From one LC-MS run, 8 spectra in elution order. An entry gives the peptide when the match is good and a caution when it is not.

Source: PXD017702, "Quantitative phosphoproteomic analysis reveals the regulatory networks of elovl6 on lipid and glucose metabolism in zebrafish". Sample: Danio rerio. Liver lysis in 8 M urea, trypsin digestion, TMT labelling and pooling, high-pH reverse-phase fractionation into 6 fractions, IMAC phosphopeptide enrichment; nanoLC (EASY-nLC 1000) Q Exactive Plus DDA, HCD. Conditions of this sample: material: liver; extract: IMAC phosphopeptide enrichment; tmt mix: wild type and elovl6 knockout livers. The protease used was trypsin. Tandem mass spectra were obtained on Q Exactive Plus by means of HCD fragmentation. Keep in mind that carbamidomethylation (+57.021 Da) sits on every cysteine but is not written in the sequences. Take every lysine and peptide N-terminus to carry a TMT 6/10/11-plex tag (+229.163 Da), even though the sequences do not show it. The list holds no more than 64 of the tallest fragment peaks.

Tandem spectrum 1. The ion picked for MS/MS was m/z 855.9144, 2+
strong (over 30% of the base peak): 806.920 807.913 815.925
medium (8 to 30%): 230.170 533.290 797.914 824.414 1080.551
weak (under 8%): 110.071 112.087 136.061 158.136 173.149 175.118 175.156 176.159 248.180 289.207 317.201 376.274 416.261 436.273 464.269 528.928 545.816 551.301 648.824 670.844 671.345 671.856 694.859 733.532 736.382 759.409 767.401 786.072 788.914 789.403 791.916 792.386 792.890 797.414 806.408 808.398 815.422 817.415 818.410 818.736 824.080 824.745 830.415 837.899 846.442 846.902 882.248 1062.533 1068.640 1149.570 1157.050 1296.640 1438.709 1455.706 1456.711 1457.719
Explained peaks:
175.118 y1+ +R
416.261 y4+ +GAL
759.409 y7+ +SQQ
846.442 y8+ +S
1080.551 y10+ +PH
317.201 b1+ +S
464.269 b2+ +F
1062.533 y10-H2O+
1149.570 y11-H3PO4+
1296.640 y12-H3PO4+
648.824 y12-H3PO4++
533.290 b3-H3PO4+
767.401 b5-H3PO4+
289.207 a1+
436.273 a2+
806.920 parent-H3PO4++
846.902 parent-H2O++
110.071 Imm-H
112.087 Imm-R-NH3
230.170 intact tag
Leading candidate: SFS(ph)PHSSQQGALR
Chance of being right: 0.99

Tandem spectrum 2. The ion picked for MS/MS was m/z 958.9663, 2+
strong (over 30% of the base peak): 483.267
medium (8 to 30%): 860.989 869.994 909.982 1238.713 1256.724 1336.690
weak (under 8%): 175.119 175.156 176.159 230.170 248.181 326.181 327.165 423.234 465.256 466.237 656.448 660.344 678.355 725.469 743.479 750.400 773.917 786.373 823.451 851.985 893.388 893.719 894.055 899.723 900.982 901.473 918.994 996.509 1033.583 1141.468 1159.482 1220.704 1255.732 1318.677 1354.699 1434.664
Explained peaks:
175.119 y1+ +R
483.267 y5+
786.373 y8+ +STD
996.509 y10+ +PI
1434.664 b8+
466.237 y5-NH3+
656.448 b2-H3PO4+
823.451 b3-H3PO4+
1033.583 b5-H3PO4+
1336.690 b8-H3PO4+
909.982 parent-H3PO4++
230.170 intact tag
Leading candidate: S(ph)KS(ph)PISTDPPGGR
Chance of being right: 0.90

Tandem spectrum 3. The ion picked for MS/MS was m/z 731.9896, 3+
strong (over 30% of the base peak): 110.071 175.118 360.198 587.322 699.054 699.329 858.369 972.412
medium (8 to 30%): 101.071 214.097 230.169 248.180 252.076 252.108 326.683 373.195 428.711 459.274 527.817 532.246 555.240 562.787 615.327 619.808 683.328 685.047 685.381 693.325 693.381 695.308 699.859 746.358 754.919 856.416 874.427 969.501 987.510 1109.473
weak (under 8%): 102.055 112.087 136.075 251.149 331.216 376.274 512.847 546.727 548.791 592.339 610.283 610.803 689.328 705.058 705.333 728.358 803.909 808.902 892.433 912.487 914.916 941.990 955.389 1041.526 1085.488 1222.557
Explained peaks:
175.118 y1+ +R
360.198 y3+ +AN
532.246 y5+ +GD
695.308 y6+ +Y
858.369 y7+ +Y
1109.473 y9+ +HN
555.240 y9++
331.216 b1+ +T
459.274 b2+ +Q
972.412 b6+
1085.488 b7+ +L
546.727 y9-NH3++
615.327 b4-H3PO4+
874.427 b6-H3PO4+
987.510 b7-H3PO4+
562.787 b8-H3PO4++
619.808 b9-H3PO4++
699.329 parent-H3PO4+++
251.149 int. LH
252.108 int. HN
101.071 Imm-Q
110.071 Imm-H
112.087 Imm-R-NH3
136.075 Imm-Y
230.169 intact tag
Leading candidate: TQS(ph)SMQLHNYYGDANR
Chance of being right: 0.55
Competing matches: TQSS(ph)MQLHNYYGDANR (0.40)

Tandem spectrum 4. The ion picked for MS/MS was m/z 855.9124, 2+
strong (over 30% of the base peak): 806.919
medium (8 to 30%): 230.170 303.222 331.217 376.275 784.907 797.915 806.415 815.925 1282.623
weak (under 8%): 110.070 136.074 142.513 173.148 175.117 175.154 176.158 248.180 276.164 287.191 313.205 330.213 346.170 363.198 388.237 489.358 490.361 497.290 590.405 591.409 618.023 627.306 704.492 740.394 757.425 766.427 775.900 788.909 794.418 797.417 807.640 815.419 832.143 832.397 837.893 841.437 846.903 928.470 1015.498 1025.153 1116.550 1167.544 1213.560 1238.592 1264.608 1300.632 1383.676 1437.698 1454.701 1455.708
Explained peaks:
175.117 y1+ +R
276.164 y2+ +T
363.198 y3+ +S
627.306 y5+ +TY
740.394 y6+ +L
841.437 y7+ +T
928.470 y8+ +S
1015.498 y9+ +S
1116.550 y10+ +T
331.217 b1+ +T
346.170 y3-NH3+
1282.623 y12-H3PO4+
497.290 b3-H3PO4+
1167.544 b9-H2O+
303.222 a1+
806.919 parent-H3PO4++
846.903 parent-H2O++
136.074 Imm-Y
230.170 intact tag
Leading candidate: TPS(ph)TSSTLTYSTR
Chance of being right: 0.90
Competing matches: T(ph)PSTSSTLTYSTR (0.05)

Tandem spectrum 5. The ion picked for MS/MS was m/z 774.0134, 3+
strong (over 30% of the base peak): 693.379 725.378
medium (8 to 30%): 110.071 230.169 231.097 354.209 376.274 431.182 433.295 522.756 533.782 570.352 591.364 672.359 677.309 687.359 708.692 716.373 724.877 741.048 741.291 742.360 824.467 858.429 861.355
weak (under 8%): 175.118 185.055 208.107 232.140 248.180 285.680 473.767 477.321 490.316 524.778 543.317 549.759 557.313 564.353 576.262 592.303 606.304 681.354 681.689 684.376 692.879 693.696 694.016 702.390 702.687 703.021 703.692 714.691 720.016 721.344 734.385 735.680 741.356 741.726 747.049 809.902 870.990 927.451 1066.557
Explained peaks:
376.274 y1+ +K
433.295 y2+ +G
570.352 y3+ +H
285.680 y3++
354.209 y4++ +H
1066.557 y7+ +PFD
533.782 y7++
524.778 y7-H2O++
741.356 parent-H3PO4+++
110.071 Imm-H
230.169 intact tag
Leading candidate: M(ox)S(ph)TS(ph)QNSIPFDHHGK
Chance of being right: 0.25
Competing matches: M(ox)S(ph)TSQNS(ph)IPFDHHGK (0.20); M(ox)STS(ph)QNS(ph)IPFDHHGK (0.15); M(ox)S(ph)T(ph)SQNSIPFDHHGK (0.10)

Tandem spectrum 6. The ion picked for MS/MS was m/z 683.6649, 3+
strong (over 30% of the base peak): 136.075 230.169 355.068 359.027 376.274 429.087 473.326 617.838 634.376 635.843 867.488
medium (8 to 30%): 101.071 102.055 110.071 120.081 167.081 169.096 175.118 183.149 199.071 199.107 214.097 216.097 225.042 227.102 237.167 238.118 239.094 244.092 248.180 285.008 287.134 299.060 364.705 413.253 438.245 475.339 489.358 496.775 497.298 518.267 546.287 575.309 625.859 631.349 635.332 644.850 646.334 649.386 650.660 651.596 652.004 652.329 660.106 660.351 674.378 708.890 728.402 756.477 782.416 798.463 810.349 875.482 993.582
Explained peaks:
798.463 b5+
496.775 b7++ +HG
617.838 b9++ +LE
674.378 b10++ +I
782.416 b12++ +SE
216.097 y2-H3PO4+
287.134 y3-H3PO4+
708.890 b11-H2O++
101.071 Imm-Q
102.055 Imm-E
110.071 Imm-H
230.169 intact tag
Leading candidate: AQLQQHGLEISETAS(ph)Q
Chance of being right: 0.90

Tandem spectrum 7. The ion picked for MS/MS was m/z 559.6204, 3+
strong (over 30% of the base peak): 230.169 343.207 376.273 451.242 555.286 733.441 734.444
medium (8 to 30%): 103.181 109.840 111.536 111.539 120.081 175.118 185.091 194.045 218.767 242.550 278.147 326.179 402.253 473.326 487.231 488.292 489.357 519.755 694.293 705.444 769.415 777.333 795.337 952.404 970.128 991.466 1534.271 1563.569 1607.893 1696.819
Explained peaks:
175.118 y1+ +R
343.207 y3+ +PA
555.286 y5+ +PD
278.147 y5++
769.415 y7+ +TL
694.293 b4+
795.337 b5+ +T
326.179 y3-NH3+
777.333 b5-H2O+
991.466 b7-H2O+
230.169 intact tag
Leading candidate: S(ph)APETLTLPDPAR
Chance of being right: 0.98

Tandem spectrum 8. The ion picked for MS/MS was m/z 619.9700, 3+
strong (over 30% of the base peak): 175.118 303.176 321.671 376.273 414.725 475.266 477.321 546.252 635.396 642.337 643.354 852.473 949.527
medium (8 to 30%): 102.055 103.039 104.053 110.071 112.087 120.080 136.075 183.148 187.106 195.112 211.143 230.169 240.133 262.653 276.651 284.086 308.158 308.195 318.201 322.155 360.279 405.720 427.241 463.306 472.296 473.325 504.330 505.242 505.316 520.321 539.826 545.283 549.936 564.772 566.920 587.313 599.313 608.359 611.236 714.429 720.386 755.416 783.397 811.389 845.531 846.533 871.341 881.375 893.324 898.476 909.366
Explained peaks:
175.118 y1+ +R
545.283 y4+ +PCI
642.337 y5+ +P
321.671 y5++
755.416 y6+ +L
852.473 y7+ +P
949.527 y8+ +P
475.266 y8++
909.366 b6+
546.252 b3-H3PO4+
811.389 b6-H3PO4+
881.375 a6+
587.313 parent-H3PO4+++
308.195 int. PPL
112.087 Imm-R-NH3
230.169 intact tag
Leading candidate: SCS(ph)PPAPPLPPCIR
Chance of being right: 0.90
Competing matches: S(ph)CSPPAPPLPPCIR (0.10)